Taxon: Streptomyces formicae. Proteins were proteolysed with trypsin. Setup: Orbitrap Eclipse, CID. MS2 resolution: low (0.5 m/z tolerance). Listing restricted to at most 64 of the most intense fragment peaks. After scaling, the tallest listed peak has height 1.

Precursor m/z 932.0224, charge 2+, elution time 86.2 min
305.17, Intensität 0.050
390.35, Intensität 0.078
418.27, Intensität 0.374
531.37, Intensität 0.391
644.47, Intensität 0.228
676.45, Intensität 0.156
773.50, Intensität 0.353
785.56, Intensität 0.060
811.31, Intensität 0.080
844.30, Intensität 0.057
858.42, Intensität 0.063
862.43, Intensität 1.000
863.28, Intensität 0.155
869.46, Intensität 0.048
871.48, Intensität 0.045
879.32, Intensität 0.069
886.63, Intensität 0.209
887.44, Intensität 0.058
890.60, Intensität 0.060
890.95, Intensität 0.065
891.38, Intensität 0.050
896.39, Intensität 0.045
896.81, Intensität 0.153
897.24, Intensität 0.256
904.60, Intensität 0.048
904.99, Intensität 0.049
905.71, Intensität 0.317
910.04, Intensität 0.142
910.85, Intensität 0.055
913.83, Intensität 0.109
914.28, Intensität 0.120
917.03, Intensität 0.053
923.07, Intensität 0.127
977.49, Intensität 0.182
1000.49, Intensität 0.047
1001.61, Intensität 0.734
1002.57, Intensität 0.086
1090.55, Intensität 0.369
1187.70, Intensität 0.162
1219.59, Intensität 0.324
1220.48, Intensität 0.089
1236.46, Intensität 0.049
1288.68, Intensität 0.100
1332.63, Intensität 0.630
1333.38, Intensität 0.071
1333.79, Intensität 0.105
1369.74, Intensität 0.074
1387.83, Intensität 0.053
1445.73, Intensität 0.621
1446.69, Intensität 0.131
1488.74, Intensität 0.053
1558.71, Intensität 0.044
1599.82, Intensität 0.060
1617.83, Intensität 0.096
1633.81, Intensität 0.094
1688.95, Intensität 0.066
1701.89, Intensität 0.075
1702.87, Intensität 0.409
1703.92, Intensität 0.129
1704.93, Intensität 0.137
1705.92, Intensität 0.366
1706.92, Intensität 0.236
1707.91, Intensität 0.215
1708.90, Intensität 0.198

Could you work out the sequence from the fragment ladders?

With a charge of 2+, the precursor at m/z 932.0224 amounts to 1862.030 Da as a neutral molecule.

The y series goes from the C-terminus, and its starting value is water plus a proton (19.018):
y? 676.45: +657.43 = an unread stretch
y? 862.43: +185.98 = tentatively W, or A + D, or E + G, or S + V, order unknown
y? 977.49: +115.06 = D
y? 1090.55: +113.06 = L/I
y? 1219.59: +129.04 = E
y? 1332.63: +113.04 = L/I
y? 1445.73: +113.10 = L/I
Intact peptide (MH+) less the final y ion: 417.31 = L/I with the terminal +304.21

b ladder from the N-terminus, baseline proton = 1.007:
b1 418.27: +417.26 = L/I with the terminal +304.21
b2 531.37: +113.10 = L/I
b3 644.47: +113.10 = L/I
b4 773.50: +129.03 = E
b5 886.63: +113.13 = L/I
b6 1001.61: +114.98 = D
b? 1187.70: +186.09 = tentatively W, or A + D, or E + G, or S + V, order unknown
b? 1288.68: +100.98 = T
b? 1387.83: +99.15 = V
b? 1488.74: +100.91 = T
b? 1617.83: +129.09 = E
b? 1688.95: +71.12 = A
Subtracting water and the last b ion from MH+: 156.08 = R

What the steps support is (tmtpro)-LLLELD[186.09 Da]TVTEAR; they leave the rest open. Any L could be I.

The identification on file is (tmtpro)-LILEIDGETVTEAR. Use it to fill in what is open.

186.09: GE, 186.064 by calculation
The whole peptide comes to 1862.032 Da, against 1862.030 measured.

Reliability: 99%
Peak labels: 390.35 a1, 418.27 b1, 531.37 b2, 644.47 b3, 676.45 y6, 773.50 b4, 844.30 y8-H2O, 862.43 y8, 863.28 y8 isotope, 886.63 b5, 887.44 b5 isotope, 923.07 prec-H2O++, 977.49 y9, 1001.61 b6, 1002.57 b6 isotope, 1090.55 y10, 1187.70 b8, 1219.59 y11, 1220.48 y11 isotope, 1288.68 b9, 1332.63 y12, 1369.74 b10-H2O, 1387.83 b10, 1445.73 y13, 1446.69 y13 isotope, 1488.74 b11, 1599.82 b12-H2O, 1617.83 b12, 1688.95 b13